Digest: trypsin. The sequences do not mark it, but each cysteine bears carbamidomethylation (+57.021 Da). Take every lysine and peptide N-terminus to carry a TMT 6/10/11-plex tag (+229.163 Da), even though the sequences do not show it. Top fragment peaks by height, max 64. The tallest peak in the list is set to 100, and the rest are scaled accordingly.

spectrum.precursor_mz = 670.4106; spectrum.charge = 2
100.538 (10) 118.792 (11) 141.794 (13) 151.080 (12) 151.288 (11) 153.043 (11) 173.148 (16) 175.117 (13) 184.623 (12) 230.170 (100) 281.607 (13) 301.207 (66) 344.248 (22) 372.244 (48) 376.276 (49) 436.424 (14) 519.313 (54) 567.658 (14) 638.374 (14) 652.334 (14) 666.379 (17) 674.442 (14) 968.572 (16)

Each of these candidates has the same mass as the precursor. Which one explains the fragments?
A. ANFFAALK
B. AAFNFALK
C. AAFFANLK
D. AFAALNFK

AAFFANLK, choice C. Matched b and y ion counts: 2 for A, 5 for B, 7 for C and 3 for D.

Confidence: near certain
Fragment matches: 230.17 cleaved tag, 301.21 b1+, 344.25 a2+, 372.24 b2+, 376.28 y1+, 519.31 b3+, 666.38 b4+, 674.44 y4+, 968.57 y6+